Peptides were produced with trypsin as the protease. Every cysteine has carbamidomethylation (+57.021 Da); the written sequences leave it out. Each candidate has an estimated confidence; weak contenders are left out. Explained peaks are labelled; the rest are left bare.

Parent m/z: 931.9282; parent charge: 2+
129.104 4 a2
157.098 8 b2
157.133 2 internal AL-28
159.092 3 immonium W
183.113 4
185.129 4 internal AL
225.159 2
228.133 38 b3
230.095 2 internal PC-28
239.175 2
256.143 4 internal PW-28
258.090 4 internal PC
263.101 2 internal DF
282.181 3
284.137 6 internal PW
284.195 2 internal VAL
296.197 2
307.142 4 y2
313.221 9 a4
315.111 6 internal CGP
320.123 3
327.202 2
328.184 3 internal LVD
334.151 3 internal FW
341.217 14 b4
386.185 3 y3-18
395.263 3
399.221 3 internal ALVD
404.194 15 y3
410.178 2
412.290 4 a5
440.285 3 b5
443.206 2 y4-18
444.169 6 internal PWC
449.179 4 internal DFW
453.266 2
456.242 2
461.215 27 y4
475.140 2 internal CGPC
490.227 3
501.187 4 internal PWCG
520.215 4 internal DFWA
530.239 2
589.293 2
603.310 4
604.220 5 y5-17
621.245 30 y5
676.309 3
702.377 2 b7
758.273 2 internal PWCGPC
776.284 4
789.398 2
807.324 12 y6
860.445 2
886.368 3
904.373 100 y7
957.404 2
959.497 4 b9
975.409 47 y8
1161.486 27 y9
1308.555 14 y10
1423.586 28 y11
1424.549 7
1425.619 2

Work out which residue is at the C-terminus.
Lysine (K)

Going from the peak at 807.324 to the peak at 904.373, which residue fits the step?
Between the peaks lies a gap of 97.049, matching proline (P), for which the residue mass is 97.053.

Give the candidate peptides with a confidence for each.
GVALVDFWAPWCGPCK
Estimated probability: 99%
Lower-ranked matches: none found